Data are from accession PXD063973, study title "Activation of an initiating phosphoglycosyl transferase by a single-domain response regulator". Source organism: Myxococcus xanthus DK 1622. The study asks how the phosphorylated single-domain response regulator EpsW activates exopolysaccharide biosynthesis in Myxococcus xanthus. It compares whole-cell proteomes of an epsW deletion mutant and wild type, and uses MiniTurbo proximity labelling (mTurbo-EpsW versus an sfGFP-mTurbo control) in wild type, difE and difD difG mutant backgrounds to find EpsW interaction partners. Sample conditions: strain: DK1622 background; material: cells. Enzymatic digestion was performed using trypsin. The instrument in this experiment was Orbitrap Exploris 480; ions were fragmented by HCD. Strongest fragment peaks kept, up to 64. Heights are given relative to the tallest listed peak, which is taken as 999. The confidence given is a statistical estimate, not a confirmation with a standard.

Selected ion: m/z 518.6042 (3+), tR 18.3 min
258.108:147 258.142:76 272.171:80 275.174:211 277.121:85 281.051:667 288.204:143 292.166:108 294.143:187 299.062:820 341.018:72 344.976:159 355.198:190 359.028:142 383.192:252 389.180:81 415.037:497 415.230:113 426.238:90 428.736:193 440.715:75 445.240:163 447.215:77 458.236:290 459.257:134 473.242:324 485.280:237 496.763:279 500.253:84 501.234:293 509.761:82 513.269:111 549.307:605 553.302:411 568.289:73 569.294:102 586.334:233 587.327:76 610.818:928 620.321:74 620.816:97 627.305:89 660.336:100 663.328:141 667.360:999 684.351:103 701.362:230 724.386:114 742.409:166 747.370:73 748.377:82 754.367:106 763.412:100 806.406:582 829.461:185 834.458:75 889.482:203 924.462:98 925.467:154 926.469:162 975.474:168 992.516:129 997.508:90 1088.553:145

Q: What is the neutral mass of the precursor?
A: From (m/z − 1.00728) × 3 we get 1552.791 Da.

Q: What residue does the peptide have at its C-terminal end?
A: Arginine, written R.

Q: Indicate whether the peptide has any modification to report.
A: No modifications to list.

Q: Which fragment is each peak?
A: 458.236 [y_4] | 586.334 [y_5] | 701.362 [y_6] | 829.461 [y_7] | 415.230 [y_7++] | 992.516 [y_8] | 496.763 [y_8++] | 553.302 [y_9++] | 610.818 [y_10++] | 667.360 [y_11++] | 445.240 [y_11+++]

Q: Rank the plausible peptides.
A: GYLDIYKDKPDAR
Confidence: confident